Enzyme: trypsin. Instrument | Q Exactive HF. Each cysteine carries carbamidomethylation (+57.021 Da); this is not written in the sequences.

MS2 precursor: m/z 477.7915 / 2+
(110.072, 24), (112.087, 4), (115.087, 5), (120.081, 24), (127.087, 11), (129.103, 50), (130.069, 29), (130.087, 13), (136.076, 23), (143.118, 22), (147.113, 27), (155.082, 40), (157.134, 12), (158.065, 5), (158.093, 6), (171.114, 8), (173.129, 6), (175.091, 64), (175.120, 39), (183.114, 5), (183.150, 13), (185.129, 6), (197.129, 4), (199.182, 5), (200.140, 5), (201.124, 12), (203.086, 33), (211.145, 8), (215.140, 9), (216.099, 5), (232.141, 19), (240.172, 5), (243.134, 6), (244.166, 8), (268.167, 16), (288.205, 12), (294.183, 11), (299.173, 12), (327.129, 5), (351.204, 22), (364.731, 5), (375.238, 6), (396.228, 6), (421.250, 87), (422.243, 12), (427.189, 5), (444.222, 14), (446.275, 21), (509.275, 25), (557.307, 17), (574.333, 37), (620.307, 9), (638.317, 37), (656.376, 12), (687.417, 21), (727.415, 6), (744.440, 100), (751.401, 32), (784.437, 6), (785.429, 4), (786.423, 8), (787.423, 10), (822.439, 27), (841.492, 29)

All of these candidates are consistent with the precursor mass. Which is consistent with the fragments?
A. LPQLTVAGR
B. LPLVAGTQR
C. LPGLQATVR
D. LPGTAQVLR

Candidate C. The matched b and y ions number 6 for A, 5 for B, 10 for C and 8 for D.

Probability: 99%
Peak assignments: Imm-R-NH3 = 112.09 | y1-NH3 = 158.09 | y1 = 175.12 | a2 = 183.15 | b2 = 211.15 | a3 = 240.17 | b3 = 268.17 | internal GLQ = 299.17 | y3 = 375.24 | internal PGLQ = 396.23 | y8²⁺ = 421.25 | y4 = 446.28 | y5-NH3 = 557.31 | y5 = 574.33 | y6 = 687.42 | y7-NH3 = 727.42 | y7 = 744.44 | y8 = 841.49